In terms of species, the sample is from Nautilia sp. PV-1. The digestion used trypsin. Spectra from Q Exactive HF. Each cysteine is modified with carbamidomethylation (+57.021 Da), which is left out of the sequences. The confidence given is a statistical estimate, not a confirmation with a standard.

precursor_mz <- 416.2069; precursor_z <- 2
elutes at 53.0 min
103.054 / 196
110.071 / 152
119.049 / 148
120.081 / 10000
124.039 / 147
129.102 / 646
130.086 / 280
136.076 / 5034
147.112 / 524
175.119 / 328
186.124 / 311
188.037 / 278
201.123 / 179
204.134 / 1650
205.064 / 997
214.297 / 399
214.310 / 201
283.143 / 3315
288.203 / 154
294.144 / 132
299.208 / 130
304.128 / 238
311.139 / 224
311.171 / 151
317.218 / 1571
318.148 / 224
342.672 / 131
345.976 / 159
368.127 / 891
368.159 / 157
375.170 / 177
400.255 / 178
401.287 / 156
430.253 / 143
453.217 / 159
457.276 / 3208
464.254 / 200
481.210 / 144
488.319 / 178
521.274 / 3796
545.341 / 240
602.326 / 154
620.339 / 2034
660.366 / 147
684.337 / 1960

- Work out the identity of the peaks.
  y1 at 147.112, y2 at 204.134, y3 at 317.218, y4 at 464.254, y5 at 521.274, y6 at 684.337, y6^2 at 342.672, b2 at 311.139, b3 at 368.159, y1-H2O at 129.102, y1-NH3 at 130.086, y2-H2O at 186.124, y3-H2O at 299.208, y4-CH4SO at 400.255, y5-CH4SO at 457.276, y6-CH4SO at 620.339, a2 at 283.143, internal GM(ox) at 205.064, internal GM(ox)I at 318.148, internal YGM(ox) at 368.127, internal GM(ox)IG at 375.170, internal YGM(ox)I at 481.210, Imm-F at 120.081, Imm-Y at 136.076

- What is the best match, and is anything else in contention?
  FYGM(ox)IGK
Match confidence: firm, 99%

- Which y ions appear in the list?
  y1, y2, y3, y4, y5 and y6.